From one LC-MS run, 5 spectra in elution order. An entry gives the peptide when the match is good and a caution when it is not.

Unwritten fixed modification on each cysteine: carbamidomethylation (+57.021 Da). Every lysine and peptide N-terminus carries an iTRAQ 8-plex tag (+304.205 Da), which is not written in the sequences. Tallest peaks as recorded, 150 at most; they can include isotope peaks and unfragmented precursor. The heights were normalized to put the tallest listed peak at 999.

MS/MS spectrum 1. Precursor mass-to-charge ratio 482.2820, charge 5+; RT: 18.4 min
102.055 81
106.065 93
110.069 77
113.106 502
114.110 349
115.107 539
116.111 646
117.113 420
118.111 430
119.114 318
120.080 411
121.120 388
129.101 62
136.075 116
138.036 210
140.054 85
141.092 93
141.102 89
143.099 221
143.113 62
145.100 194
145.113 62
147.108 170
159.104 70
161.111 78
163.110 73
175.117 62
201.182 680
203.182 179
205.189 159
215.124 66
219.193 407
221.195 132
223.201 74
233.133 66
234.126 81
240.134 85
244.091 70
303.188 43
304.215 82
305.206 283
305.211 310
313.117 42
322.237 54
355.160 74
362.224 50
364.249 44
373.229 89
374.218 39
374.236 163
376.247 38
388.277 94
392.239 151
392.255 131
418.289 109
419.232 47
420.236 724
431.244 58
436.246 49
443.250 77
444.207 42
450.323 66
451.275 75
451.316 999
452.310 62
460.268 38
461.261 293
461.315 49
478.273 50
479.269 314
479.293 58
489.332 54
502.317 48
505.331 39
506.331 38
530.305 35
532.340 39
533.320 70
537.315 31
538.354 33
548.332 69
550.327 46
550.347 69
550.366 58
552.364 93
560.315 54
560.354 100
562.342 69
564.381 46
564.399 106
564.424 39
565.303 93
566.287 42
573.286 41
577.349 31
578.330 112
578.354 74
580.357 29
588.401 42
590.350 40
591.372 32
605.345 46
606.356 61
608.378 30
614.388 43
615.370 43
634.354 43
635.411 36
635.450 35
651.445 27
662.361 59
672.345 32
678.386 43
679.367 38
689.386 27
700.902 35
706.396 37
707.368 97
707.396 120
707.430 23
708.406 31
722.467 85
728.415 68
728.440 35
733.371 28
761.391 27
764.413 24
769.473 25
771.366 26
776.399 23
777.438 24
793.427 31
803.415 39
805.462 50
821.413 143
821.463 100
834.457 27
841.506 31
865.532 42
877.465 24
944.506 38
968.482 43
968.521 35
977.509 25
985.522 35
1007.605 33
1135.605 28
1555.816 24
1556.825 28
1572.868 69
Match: SSVENFKN[Deamidated]GISAIK, 85%
Mods: deamidation on N8
Theoretical neutral mass: 2406.3887 Da
Mass error: -6.2 ppm
Precursor neutral mass: 2406.374 Da
Labelled peaks: 451.316: y1, 116.111: reporter ion, 115.107: reporter ion, 113.106: reporter ion, 118.111: reporter ion, 117.113: reporter ion, 121.120: reporter ion, 114.110: reporter ion, 119.114: reporter ion, 479.269: b2, 305.211: intact tag, 461.261: b2-18, 392.239: b1, 821.413: b5, 707.396: b4, 418.289: y5^2+, 564.399: y2, 722.467: y4, 102.055: E immonium, 451.275: a2, 578.354: b3, 550.347: a3, 1572.868: b9, 364.249: a1, 968.482: b6, 803.415: b5-18, 700.902: b7^2+, 1007.605: y7, 708.406: b4 13C, 793.427: a5, 1556.825: b9-17 13C, 689.386: b4-18, 834.457: b10-18^2+, 1555.816: b9-17

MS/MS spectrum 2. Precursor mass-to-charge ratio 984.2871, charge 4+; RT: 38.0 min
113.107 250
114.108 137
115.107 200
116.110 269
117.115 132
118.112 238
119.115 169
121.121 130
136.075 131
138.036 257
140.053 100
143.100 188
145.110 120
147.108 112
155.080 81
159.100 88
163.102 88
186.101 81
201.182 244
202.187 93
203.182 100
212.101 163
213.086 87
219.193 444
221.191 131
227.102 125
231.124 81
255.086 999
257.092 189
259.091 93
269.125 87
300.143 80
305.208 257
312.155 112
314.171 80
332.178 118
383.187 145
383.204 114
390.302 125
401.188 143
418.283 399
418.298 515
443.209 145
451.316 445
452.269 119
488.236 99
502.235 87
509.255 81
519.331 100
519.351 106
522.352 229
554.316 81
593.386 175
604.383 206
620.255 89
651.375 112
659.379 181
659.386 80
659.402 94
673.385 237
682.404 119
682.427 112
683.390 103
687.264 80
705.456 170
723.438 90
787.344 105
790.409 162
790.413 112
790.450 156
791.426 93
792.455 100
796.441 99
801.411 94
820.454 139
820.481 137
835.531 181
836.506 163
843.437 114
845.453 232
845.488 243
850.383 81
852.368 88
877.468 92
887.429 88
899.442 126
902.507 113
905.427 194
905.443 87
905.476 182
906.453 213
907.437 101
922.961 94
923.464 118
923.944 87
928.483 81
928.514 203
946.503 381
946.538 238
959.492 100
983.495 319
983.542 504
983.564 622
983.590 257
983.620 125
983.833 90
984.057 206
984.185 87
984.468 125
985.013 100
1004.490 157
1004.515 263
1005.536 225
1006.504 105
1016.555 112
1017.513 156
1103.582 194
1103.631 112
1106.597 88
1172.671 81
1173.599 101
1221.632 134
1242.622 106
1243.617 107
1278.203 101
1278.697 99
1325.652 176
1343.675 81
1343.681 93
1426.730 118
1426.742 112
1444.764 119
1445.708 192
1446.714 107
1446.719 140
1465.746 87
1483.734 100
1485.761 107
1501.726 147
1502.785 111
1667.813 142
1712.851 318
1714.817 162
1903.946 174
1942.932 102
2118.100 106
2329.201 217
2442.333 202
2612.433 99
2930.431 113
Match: GGYTISDN[Deamidated]STGNKPDVILIGTGSELEIAAK, 40%; or GGYTISDNSTGN[Deamidated]KPDVILIGTGSELEIAAK, 25%
The peaks do not settle the modification site.
Precursor neutral mass: 3933.119 Da
Labelled peaks (top candidate): 451.316: y1, 116.110: reporter ion, 113.107: reporter ion, 118.112: reporter ion, 522.352: y2, 2329.201: b17, 2442.333: b18, 115.107: reporter ion, 835.531: y5, 593.386: y3, 119.115: reporter ion, 114.108: reporter ion, 1221.632: b18^2+, 117.115: reporter ion, 136.075: Y immonium, 121.121: reporter ion, 1278.203: b19^2+, 796.441: b5, 2612.433: b20, 1278.697: b19^2+ 13C, 554.316: a3

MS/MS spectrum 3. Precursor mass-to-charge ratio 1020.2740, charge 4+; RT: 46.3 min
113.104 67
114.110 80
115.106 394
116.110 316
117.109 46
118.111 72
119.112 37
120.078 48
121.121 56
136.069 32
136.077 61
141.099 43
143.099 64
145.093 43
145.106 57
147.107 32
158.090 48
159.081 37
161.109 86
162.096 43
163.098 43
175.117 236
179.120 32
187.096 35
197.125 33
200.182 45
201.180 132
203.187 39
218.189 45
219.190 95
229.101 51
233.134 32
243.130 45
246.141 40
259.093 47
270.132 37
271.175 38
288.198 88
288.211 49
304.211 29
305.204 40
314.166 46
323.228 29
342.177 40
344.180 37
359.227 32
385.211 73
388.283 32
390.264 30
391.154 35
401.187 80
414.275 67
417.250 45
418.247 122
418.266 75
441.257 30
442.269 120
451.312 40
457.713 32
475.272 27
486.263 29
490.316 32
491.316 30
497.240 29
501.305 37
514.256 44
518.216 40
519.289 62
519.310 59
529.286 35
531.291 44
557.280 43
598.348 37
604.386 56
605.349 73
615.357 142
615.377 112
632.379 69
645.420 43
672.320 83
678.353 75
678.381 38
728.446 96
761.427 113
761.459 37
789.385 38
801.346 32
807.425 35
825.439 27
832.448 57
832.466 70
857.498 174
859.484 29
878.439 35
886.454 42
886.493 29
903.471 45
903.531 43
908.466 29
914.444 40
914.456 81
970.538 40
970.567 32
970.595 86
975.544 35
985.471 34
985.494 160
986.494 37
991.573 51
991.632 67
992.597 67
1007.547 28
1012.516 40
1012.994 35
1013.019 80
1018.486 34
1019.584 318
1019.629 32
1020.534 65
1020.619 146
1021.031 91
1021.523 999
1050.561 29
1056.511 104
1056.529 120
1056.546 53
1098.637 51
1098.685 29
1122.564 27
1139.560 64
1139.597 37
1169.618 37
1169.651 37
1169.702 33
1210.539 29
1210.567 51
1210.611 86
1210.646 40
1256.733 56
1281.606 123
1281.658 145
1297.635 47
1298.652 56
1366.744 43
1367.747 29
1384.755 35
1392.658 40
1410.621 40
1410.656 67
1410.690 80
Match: HN[Deamidated]DELAALETWDNGKPYEQSAQIEIPMLVR with an M+1 precursor, 45%; or HN[Deamidated]DELAALETWDN[Deamidated]GKPYEQSAQIEIPMLVR, 40%
The 1 Da shift has two readings: isotope or deamidation.
Precursor neutral mass: 4077.067 Da (M+1 peak)
Labelled peaks (top candidate): 115.106: reporter ion, 116.110: reporter ion, 175.117: y1, 857.498: y7, 985.494: b6, 615.357: y5, 1281.606: b9-17, 442.269: b1, 1056.529: b7, 728.446: y6, 970.595: y8, 672.320: b3, 914.456: b5, 114.110: reporter ion, 401.187: b4^2+, 385.211: int ELAA, 118.111: reporter ion, 414.275: a1, 113.104: reporter ion, 136.077: Y immonium, 121.121: reporter ion, 1298.652: b9, 1098.637: y9, 158.090: y1-17, 117.109: reporter ion, 1366.744: y12-18, 886.454: a5, 119.112: reporter ion, 1169.618: b8, 1169.651: y10, 344.180: int LET, 986.494: b6 13C, 598.348: y5-17, 1384.755: y12, 1367.747: y12-18 13C

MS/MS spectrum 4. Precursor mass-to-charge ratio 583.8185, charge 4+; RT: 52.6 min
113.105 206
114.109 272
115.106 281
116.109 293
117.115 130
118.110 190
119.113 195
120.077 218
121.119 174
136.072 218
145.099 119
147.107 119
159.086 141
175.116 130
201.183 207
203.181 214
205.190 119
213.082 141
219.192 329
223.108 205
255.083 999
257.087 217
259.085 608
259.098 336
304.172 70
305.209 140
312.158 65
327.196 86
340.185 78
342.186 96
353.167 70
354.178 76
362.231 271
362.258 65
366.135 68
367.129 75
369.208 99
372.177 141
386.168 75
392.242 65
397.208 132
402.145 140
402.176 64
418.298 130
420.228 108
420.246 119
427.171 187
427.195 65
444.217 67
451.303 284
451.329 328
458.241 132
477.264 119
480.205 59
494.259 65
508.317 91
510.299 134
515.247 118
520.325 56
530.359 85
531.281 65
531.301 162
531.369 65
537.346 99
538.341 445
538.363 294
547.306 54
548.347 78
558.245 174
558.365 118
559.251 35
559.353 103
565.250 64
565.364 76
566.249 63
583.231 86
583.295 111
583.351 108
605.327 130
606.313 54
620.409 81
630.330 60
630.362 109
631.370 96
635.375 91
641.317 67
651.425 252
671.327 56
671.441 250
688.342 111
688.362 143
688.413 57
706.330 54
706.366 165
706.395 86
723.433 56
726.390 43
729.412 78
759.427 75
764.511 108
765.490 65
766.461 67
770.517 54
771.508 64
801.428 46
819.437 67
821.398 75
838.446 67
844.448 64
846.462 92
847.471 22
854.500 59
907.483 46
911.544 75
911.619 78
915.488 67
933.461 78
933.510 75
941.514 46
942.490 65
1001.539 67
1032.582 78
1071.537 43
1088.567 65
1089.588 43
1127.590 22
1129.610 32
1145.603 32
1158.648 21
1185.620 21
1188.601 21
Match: N[Deamidated]GQTLNVLVSYDANSK, 90%
Mods: deamidation on N1
Theoretical neutral mass: 2331.2532 Da
Mass error: -3.5 ppm
Precursor neutral mass: 2331.245 Da
Labelled peaks: 538.341: y2, 451.329: y1, 116.109: reporter ion, 115.106: reporter ion, 114.109: reporter ion, 113.105: reporter ion, 119.113: reporter ion, 118.110: reporter ion, 121.119: reporter ion, 706.366: b4, 688.362: b4-18, 117.115: reporter ion, 605.327: b3, 420.246: b1, 477.264: b2, 635.375: y3-17, 706.395: y4-17, 1032.582: b7, 933.510: b6, 1001.539: y6, 819.437: b5, 838.446: y5, 915.488: b6-18, 392.242: a1, 1088.567: y7, 723.433: y4, 1071.537: y7-17

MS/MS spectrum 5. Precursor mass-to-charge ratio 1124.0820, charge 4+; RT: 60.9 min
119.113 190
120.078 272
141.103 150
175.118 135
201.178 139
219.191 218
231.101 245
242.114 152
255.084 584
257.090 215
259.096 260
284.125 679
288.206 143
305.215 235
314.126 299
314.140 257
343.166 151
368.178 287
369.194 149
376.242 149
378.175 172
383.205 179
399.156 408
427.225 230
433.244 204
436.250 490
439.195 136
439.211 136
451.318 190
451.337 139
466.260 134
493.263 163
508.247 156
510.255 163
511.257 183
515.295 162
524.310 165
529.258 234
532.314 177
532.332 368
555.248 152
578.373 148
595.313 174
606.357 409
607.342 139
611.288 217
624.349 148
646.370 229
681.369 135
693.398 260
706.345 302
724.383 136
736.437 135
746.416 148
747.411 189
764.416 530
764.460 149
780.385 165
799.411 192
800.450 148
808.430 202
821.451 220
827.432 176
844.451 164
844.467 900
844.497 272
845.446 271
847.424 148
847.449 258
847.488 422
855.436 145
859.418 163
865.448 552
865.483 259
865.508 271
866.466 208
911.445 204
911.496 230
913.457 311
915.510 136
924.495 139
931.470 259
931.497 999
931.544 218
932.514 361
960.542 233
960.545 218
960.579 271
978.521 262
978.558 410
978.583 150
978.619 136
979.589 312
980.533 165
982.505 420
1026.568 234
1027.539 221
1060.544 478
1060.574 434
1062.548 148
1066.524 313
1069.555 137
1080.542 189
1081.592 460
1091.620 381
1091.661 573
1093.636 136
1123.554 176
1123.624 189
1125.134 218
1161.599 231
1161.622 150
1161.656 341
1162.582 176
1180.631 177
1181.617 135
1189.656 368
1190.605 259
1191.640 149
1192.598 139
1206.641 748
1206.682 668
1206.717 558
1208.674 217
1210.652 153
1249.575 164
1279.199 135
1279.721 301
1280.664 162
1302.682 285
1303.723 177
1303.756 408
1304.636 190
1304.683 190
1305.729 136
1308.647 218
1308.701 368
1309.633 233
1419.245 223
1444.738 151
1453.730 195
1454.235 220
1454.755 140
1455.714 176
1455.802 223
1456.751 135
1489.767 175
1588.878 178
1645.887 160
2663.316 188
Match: MGISATIIDPADVGALESALEQHNVSLFFTESPTNPFLR with an M+1 precursor, 95%
Mods: only the fixed ones
Theoretical neutral mass: 4491.2939 Da
Precursor neutral mass: 4492.299 Da (M+1 peak)
Labelled peaks: 931.497: y8, 844.467: y7, 284.125: int DPA, 1206.682: b9, 1091.661: b8, 764.416: b5, 436.250: b1, 1060.544: y9, 978.558: b7, 606.357: b3, 532.332: y4, 693.398: b4, 865.483: b6, 847.449: b6-18, 305.215: intact tag, 1161.599: y10, 646.370: y5, 1419.245: b25^2+, 1454.235: b26-18^2+ 13C, 960.545: b7-18, 1308.647: y11, 1453.730: b26-18^2+, 119.113: reporter ion, 747.411: y6, 2663.316: y23, 1588.878: b13, 1303.723: b10, 1455.714: y12, 827.432: y7-17, 1489.767: b12, 515.295: y4-17, 1645.887: b14, 578.373: a3, 746.416: b5-18, 288.206: y2, 175.118: y1, 736.437: a5, 466.260: y8^2+

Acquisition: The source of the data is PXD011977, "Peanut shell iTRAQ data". The biological material was derived from Arachis hypogaea. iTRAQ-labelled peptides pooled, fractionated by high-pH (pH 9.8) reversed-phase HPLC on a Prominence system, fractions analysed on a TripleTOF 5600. Conditions of this sample: run type: fraction series; material: shell; extract: high-pH reversed-phase peptide fraction; itraq channels: mixed treatment conditions. Proteins were subjected to digestion with trypsin. Data acquired on TripleTOF 5600.